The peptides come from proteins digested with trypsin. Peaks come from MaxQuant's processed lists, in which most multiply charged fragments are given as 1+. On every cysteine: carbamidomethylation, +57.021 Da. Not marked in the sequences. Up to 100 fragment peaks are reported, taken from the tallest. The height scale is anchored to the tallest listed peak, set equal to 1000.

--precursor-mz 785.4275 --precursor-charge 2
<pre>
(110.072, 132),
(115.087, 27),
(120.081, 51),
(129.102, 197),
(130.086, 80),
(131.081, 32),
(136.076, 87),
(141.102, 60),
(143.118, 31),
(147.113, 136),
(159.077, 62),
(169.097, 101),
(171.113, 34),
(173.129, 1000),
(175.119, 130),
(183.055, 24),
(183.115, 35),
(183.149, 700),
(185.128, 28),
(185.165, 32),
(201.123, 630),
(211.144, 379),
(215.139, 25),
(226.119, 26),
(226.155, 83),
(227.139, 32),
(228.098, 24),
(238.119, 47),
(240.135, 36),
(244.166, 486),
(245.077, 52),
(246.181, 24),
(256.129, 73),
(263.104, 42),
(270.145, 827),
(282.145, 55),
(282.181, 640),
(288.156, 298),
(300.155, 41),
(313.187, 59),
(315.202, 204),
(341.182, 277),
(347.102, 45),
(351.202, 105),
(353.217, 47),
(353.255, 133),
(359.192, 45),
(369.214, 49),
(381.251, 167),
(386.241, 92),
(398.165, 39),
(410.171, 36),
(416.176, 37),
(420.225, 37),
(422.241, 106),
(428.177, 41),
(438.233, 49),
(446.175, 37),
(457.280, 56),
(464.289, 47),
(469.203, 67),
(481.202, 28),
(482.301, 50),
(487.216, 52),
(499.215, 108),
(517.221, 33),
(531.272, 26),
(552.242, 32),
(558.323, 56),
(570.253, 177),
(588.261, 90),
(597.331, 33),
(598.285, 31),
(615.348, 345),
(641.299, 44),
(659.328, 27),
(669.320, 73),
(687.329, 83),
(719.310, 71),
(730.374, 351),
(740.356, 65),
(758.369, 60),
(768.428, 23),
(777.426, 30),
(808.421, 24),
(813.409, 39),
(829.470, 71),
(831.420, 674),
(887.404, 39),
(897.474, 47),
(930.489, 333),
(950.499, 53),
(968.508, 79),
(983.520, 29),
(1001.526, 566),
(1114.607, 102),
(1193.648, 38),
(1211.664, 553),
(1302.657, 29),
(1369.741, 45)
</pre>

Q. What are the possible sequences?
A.
- SISAPIAVTN[Deamidated]GTAAAPK, very high, 99%

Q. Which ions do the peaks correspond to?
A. y1-H2O at 129.102, y1-NH3 at 130.086, SA-CO internal at 131.081, AP-CO internal at 141.102, AV-CO internal at 143.118, y1 at 147.113, SA internal at 159.077, AP internal at 169.097, AV internal at 171.113, a2 at 173.129, b2-H2O at 183.115, PI-CO internal at 183.149, IA internal at 185.128, b2 at 201.123, PI internal at 211.144, y2-H2O at 226.155, y2-NH3 at 227.139, SAP-H2O internal at 238.119, AAP internal at 240.135, y2 at 244.166, SAP internal at 256.129, b3-H2O at 270.145, API internal at 282.181, b3 at 288.156, y3 at 315.202, b4-H2O at 341.182, APIA internal at 353.217, b4 at 359.192, y4-NH3 at 369.214, PIAV internal at 381.251, y4 at 386.241, b5-H2O at 438.233, y5 at 457.280, PIAVT internal at 482.301, y6 at 558.323, y7-H2O at 597.331, y7 at 615.348, y8 at 730.374, y9-H2O at 813.409, y9 at 831.420, y10 at 930.489, y11-H2O at 983.520, y11 at 1001.526, y12 at 1114.607, y13-H2O at 1193.648, y13 at 1211.664, y15 at 1369.741

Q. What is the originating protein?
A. Protein kinase C and casein kinase substrate in neurons protein 1 isoform X1 (LOC118270919, A0A9R0DRU4, Spodoptera frugiperda), residues 419 to 435.